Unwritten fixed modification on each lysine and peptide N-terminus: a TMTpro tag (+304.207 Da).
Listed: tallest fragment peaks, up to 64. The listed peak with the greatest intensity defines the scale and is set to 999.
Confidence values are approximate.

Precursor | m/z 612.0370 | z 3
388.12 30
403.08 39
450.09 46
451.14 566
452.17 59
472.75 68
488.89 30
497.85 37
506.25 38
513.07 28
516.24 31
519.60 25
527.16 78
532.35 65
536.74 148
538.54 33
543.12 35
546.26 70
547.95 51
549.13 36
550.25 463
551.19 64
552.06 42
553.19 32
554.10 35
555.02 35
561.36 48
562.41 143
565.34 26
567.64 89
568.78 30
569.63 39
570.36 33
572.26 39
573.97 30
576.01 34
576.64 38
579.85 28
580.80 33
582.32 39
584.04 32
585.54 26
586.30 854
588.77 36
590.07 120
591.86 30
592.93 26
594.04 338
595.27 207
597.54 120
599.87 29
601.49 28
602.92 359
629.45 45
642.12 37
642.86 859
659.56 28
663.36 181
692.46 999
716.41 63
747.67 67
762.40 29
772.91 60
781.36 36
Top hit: FDTIYQVLVK, probability 99%
Chemical formula: C75[13C]14H142N14[15N]4O22 | Theoretical neutral mass: 1833.0897 Da | Precursor mass error: -0.3 ppm | Explained intensity: 56% | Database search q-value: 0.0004 | Source protein: E3 ubiquitin/ISG15 ligase TRIM25 (Trim25, Q61510) | Protein positions: 273-282 | Species: Mus musculus | Observed mass: 1833.089 Da
Fragment annotation:
mz,ion
692.46,b9^2
642.86,b8^2
586.30,b7^2
451.14,y1
550.25,y2
663.36,y3
536.74,b6^2
551.19,y2 13C
781.36,b4
762.40,y4

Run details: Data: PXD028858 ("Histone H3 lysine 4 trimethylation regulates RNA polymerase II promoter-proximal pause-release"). The sample was taken from Mus musculus. Conditions of this sample: strain: E14 embryonic stem cells, DPY30-mAID; material: cells; extract: immunoprecipitate; mixed conditions: vehicle (DMSO) 0 h and auxin 8 h; anti-RNA polymerase II and IgG control pull-downs. Protease: trypsin. Peptides were fragmented with CID and the spectra were recorded on Orbitrap Fusion Lumos. MS2 resolution: low (0.5 m/z tolerance).